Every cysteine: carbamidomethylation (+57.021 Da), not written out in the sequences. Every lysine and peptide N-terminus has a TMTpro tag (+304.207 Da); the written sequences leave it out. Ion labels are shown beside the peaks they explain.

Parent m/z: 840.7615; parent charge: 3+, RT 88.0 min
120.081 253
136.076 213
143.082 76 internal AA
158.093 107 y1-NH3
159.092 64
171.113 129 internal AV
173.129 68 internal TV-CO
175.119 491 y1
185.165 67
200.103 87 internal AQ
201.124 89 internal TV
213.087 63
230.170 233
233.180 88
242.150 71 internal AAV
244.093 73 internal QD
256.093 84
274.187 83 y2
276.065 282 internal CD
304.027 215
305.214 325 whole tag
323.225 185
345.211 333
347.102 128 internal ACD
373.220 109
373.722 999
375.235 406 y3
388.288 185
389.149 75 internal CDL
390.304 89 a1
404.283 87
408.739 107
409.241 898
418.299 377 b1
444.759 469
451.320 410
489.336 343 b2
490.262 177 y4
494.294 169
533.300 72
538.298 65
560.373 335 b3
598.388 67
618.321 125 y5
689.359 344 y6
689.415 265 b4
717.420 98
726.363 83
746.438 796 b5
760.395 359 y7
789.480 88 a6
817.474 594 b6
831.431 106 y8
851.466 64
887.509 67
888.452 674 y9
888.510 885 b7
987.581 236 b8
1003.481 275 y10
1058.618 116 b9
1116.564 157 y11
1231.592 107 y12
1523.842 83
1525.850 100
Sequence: LAAEGAAVAACDLDGAAAQDTVR - secure, 99%
Mass error: +0.6 ppm
Cleavages seen: 21 of 22
Protein's organism: Rattus norvegicus
Precursor neutral mass: 2519.263 Da

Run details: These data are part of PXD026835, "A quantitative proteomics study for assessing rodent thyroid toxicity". The sample was obtained from Rattus norvegicus. Conditions of this sample: strain: Wistar (RjHan:WI), male; material: liver; fraction: 2. Proteolysis was carried out with trypsin. Acquisition: HCD on Q Exactive HF.